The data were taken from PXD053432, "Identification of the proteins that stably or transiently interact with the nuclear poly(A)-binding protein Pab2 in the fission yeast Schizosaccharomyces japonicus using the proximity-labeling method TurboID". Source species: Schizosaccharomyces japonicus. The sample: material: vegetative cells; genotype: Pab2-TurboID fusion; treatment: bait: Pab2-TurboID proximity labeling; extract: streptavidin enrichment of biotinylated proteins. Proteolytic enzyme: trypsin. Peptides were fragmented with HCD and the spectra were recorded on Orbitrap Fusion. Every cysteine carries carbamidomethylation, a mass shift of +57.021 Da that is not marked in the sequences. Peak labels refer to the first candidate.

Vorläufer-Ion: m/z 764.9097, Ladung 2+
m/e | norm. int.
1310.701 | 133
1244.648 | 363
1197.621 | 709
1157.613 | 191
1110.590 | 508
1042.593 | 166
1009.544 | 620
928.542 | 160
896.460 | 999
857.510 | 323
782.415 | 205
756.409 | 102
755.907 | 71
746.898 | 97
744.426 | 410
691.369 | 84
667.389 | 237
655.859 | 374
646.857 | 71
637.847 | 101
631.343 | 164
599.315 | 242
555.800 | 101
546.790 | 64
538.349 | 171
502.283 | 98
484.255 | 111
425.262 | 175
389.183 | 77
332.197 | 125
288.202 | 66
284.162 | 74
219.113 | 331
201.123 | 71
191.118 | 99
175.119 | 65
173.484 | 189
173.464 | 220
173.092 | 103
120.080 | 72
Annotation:
  175.119 y1
  288.202 y2
  425.262 y3
  538.349 y4
  667.389 y5
  782.415 y6
  896.460 y7
  1009.544 y8
  1110.590 y9
  555.800 y9++
  1197.621 y10
  599.315 y10++
  1310.701 y11
  655.859 y11++
  691.369 y12++
  219.113 b2
  332.197 b3
  546.790 y9-H2O++
  646.857 y11-H2O++
  191.118 a2
  755.907 precursor-H2O++
  201.123 LS internal
  120.080 imm(F)
  756.409 precursor-H2O++ M+1
Putative peptide: FALSTINDELHIR 99%
Modified residues: none
Calculated monoisotopic mass: 1527.8045 Da
Precursor mass error: +0.2 ppm
Backbone bonds with an ion: 12 of 12
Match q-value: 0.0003
From protein: 2'-phosphotransferase (tpt1, B6K5D9)
Taxon: Schizosaccharomyces japonicus
Measured neutral mass: 1527.805 Da
Residues whose order the peaks leave open: none